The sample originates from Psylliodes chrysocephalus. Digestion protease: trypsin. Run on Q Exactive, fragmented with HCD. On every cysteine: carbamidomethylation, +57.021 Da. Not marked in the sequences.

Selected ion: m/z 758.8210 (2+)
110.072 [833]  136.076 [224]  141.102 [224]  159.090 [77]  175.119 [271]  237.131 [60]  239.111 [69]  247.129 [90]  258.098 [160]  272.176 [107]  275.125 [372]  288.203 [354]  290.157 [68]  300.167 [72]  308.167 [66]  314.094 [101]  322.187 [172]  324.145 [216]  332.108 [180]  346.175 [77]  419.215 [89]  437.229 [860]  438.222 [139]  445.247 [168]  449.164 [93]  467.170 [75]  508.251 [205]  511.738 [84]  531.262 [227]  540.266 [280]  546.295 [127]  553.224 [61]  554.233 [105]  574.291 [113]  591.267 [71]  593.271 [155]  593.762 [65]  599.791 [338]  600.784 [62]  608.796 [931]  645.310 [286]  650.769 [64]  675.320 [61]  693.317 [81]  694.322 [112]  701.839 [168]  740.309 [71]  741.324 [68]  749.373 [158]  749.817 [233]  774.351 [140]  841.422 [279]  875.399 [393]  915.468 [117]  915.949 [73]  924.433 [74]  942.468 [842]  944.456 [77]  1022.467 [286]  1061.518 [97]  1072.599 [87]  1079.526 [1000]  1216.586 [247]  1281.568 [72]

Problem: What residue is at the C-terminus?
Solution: Arginine (R)

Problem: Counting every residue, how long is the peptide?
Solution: It has 12 residues.

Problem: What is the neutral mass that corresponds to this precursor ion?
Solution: With 1.00728 as the proton mass, (m/z − 1.00728) × 2 = 1515.627 Da.

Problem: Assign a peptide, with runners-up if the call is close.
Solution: ESDYFTEHGEFR, probability 99%

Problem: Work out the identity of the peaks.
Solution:
175.119  y1
322.187  y2
508.251  y4
645.310  y5
774.351  y6
875.399  y7
1022.467  y8
511.738  y8 2+
593.271  y9 2+
332.108  b3
314.094  b3-H2O
749.817  parent-H2O 2+
110.072  H immonium
136.076  Y immonium

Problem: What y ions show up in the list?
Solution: y1, y2, y4, y5, y6, y7, y8 and y9.